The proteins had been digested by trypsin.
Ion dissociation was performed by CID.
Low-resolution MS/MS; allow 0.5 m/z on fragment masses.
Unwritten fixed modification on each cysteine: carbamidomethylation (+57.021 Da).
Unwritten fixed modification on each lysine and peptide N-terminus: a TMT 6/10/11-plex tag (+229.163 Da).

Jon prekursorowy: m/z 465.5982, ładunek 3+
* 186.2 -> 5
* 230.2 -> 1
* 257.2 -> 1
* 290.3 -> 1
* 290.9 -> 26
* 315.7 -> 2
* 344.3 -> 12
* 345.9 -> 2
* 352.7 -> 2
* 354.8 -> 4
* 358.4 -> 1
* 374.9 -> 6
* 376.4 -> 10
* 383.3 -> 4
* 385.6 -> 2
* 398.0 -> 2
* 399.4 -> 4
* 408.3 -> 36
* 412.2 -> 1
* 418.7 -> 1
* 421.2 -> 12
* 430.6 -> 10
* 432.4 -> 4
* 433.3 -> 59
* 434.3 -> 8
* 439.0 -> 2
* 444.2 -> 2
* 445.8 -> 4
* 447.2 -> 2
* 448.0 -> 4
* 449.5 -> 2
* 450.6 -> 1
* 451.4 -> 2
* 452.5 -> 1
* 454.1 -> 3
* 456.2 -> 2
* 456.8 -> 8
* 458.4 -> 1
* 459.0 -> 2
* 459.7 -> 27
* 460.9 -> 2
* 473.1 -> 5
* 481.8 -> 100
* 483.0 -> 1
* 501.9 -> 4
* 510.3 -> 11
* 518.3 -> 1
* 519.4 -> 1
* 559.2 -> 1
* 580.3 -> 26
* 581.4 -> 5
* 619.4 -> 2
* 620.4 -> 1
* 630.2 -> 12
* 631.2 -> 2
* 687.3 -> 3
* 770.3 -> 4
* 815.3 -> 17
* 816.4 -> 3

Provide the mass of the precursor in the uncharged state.
1393.773 Da, which is the difference m/z − 1.00728 multiplied by 3.

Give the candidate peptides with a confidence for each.
#1 QSGGAGQFGK (very high, 99%)

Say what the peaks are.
{"y3(2+)": 290.9, "b5(2+)": 315.7, "b6(2+)": 344.3, "y4(2+)": 354.8, "y1": 376.4, "y5(2+)": 383.3, "b7(2+)": 408.3, "y2": 433.3, "y2+i": 434.3, "precursor-18(3+)": 459.7, "b8(2+)": 481.8, "b9(2+) or y9-18(2+)": 510.3, "y3": 580.3, "y3+i": 581.4, "b5": 630.2, "b5+i": 631.2, "b6": 687.3, "b7": 815.3, "b7+i": 816.4}

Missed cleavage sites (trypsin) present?
Missed sites: 0.

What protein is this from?
Elongation factor G, mitochondrial (Gfm1, Q8K0D5), residues 542 to 551.

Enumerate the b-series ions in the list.
b5, b6, b7 and b8.